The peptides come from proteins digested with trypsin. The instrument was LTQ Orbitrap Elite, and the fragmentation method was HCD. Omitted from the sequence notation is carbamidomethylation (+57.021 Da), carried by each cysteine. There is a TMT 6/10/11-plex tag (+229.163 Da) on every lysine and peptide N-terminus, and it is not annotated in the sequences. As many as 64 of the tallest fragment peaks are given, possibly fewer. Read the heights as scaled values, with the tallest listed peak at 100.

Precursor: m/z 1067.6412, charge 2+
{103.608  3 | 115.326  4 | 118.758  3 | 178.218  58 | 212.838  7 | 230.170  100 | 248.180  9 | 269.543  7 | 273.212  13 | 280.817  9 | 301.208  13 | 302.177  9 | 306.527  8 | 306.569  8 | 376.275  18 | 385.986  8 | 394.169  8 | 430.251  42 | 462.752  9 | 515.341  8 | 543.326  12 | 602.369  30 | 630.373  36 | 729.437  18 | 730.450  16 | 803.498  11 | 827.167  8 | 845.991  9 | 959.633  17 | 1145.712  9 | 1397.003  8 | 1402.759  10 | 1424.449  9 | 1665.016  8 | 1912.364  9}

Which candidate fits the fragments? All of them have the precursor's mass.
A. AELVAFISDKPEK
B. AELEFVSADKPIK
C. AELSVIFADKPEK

Candidate C: AELSVIFADKPEK.

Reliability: 0.99
Labelled peaks: {"230.17": "tag ion", "273.21": "a(1)", "301.21": "b(1)", "376.28": "y(1)", "430.25": "b(2)", "515.34": "a(3)", "543.33": "b(3)", "602.37": "y(3)", "630.37": "b(4)", "729.44": "b(5)", "959.63": "y(4)", "1145.71": "y(6)"}